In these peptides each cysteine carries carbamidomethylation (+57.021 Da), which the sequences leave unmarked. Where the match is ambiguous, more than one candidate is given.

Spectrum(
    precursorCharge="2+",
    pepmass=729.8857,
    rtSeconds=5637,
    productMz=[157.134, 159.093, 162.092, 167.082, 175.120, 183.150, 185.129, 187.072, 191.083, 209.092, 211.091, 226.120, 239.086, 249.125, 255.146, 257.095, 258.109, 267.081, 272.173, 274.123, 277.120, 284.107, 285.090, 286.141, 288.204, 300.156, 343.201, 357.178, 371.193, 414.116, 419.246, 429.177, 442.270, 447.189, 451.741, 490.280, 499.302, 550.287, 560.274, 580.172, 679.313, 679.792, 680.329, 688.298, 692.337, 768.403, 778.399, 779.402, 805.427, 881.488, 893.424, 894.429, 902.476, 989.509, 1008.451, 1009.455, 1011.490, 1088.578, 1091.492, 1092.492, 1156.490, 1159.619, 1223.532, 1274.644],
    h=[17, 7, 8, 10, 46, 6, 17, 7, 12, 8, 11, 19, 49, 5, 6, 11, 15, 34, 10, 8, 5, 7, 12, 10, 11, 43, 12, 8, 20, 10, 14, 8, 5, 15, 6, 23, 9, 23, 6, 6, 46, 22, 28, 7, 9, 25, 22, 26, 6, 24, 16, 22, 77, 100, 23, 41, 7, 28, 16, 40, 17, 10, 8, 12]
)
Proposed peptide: LADAVSPLSDFAPR 0.99
PTMs: none
Theoretical neutral mass: 1457.7514 Da
Matched intensity: 40%
Bond coverage: 10 of 13
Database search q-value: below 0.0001
Stretches of unproven order: L1-A2, S9-D10, F11-A12
Fragment matches:
157.134 → a2
175.120 → y1
185.129 → b2
255.146 → y2-NH3
258.109 → int. ADA
272.173 → y2
286.141 → int. DAV
300.156 → b3
343.201 → a4
357.178 → int. ADAV
371.193 → b4
451.741 → y8²⁺
490.280 → y4
560.274 → int. PLSDF
692.337 → y6
805.427 → y7
902.476 → y8
989.509 → y9
1088.578 → y10
1159.619 → y11
1274.644 → y12

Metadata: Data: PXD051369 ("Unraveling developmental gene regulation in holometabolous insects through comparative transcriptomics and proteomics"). Source organism: Bombyx mori. Proteolysis was carried out with trypsin. MS instrument: Orbitrap Exploris 480 | fragmentation: HCD.